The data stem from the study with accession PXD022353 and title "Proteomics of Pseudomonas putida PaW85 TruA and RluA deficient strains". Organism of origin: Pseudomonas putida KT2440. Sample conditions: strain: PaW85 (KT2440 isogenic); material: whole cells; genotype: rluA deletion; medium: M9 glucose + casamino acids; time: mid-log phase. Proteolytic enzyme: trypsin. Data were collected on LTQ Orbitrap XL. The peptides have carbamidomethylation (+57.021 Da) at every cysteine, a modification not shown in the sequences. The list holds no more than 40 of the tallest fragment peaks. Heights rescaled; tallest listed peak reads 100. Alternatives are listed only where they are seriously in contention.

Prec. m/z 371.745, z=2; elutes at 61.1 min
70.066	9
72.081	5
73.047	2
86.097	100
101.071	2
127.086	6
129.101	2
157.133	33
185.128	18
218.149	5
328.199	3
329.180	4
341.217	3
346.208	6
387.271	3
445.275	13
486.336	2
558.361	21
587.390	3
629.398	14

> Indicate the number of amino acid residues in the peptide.
It has 7 residues.

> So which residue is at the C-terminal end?
Lysine, i.e. K.

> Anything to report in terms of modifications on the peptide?
Negative.

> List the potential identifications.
{"LAIVQAK": "almost certain, 99%"}

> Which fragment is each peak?
218.149 → y2
346.208 → y3
445.275 → y4
558.361 → y5
629.398 → y6
185.128 → b2
129.101 → y1-H2O
328.199 → y3-H2O
329.180 → y3-NH3
157.133 → a2
341.217 → internal-IVQ
72.081 → imm. V
86.097 → imm. L/I
101.071 → imm. Q

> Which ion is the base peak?
m/z 86.097 is imm. L/I: the immonium ion of leucine or isoleucine.

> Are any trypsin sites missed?
Missed sites: 0.